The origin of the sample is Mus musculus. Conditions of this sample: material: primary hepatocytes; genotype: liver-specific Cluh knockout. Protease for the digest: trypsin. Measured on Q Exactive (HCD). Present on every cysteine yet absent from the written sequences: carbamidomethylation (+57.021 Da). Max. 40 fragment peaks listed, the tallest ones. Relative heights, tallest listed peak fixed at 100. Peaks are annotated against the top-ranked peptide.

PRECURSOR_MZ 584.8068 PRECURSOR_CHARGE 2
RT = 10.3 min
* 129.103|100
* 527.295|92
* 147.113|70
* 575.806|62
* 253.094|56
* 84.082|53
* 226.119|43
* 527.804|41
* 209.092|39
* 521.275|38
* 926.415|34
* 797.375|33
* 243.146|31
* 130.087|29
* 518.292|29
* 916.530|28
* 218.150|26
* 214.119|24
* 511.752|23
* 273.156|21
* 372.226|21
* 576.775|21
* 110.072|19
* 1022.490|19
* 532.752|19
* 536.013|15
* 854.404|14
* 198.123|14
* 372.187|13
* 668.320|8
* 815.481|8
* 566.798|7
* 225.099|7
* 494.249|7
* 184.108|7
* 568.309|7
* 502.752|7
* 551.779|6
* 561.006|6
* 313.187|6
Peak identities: y1 at 147.11, y2 at 218.15, y4 at 372.23, y8 at 815.48, y9 at 916.53, y10^2 at 527.30, b2 at 253.09, b7 at 797.38, b8 at 854.40, b10 at 1022.49, b10^2 at 511.75, y1-18 at 129.10, y1-17 at 130.09, y10-18^2 at 518.29, b10-18^2 at 502.75, a2 at 225.10, precursor-18^2 at 575.81, GPA internal at 226.12, imm(K-17) at 84.08, imm(H) at 110.07
Potential peptides: {"DHTVRSTGPAK": 0.99}
Monoisotopic mass: 1167.5996 Da; Intensity explained: 67%; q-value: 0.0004; Source protein: Transcription intermediary factor 1-beta (Trim28, Q62318); Observed mass: 1167.599 Da; Order not shown by the fragments: V4-T7